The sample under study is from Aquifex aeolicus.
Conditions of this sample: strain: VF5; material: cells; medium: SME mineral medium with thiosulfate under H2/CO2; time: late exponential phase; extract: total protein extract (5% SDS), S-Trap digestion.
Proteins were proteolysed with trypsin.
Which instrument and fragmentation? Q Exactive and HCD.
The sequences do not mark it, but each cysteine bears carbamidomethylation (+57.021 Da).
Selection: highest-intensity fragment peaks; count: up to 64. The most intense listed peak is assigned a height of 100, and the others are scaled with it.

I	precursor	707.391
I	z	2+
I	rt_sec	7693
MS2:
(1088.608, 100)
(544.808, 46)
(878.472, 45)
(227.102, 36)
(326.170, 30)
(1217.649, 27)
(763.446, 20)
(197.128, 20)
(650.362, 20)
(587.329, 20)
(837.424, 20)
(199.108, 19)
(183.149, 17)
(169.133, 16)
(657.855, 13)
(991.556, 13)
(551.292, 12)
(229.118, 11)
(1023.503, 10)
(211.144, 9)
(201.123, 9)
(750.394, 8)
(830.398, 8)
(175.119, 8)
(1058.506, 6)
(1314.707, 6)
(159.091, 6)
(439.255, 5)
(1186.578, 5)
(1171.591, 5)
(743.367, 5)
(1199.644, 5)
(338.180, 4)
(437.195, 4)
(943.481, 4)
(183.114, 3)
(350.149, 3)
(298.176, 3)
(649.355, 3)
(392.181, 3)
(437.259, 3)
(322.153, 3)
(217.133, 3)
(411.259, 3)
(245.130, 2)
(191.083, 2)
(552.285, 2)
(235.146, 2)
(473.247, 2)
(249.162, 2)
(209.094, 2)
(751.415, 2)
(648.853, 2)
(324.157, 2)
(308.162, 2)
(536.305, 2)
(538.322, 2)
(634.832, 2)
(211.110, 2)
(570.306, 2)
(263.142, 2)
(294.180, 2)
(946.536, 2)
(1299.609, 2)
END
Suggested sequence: VPEPIDIVNVYR 0.99
Modified residues: none
Explained intensity: 78%
Bond coverage: 10 of 11
From protein: CoA-binding domain-containing protein (aq_1869, O67717)
Location: 72-83
Peptide ends: one end was not made by the enzyme
Marked peaks: 169.133 a2+; 175.119 y1+; 183.149 PI-CO internal; 197.128 b2+; 199.108 PE-CO internal; 201.123 ID-CO internal; 209.094 PE-H2O internal; 211.144 PI internal; 227.102 PE internal; 229.118 ID internal; 298.176 a3+; 308.162 b3-H2O+; 324.157 PEP internal; 326.170 b3+; 338.180 y2+; 439.255 PIDI internal; 536.305 b5+; 538.322 PIDIV internal; 544.808 y9++; 551.292 y4+; 648.853 y11-H2O++; 649.355 y11-H2O++ isotope; 650.362 y5+; 657.855 y11++; 763.446 y6+; 878.472 y7+; 991.556 y8+; 1088.608 y9+; 1199.644 y10-H2O+; 1217.649 y10+; 1314.707 y11+